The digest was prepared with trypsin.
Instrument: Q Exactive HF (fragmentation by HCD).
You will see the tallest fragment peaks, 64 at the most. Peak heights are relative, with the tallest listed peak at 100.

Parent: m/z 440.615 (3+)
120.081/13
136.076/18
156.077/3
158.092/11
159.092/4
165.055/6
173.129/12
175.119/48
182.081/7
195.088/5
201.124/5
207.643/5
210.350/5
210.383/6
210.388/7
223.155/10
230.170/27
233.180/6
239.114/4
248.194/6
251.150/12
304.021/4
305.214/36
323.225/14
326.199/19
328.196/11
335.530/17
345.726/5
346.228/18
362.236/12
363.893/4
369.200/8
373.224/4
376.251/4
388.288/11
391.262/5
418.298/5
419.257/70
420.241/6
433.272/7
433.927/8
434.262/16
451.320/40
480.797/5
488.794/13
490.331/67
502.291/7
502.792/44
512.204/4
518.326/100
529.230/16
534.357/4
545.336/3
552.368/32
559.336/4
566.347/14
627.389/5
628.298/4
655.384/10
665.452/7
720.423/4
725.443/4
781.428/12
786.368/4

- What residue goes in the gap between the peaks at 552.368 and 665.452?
  The match is leucine or isoleucine (L/I): gap 113.084, residue mass 113.084.

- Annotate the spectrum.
  y1+ +K[+304.2071] = 451.320; y2+ +T = 552.368; y3+ +L = 665.452; b1+ +[+304.2071]-G = 362.236; b2+ +G = 419.257; b3+ +V = 518.326; b4+ +H = 655.384; b4++ = 328.196; y2-H2O+ = 534.357; a2+ = 391.262; a3+ = 490.331; a4+ = 627.389; tag ion = 305.214

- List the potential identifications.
  1. [+304.2071]-GGVHLTK[+304.2071] (99%)

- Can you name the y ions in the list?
  y1, y2 and y3.

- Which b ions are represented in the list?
  b1, b2, b3 and b4.

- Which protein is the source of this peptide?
  Succinate--CoA ligase [GDP-forming] subunit beta, mitochondrial (Suclg2, A0A8I6AHY6), residues 112 to 118.

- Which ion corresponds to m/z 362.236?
  m/z 362.236, ion b1+, the first residue (G), charge 1+.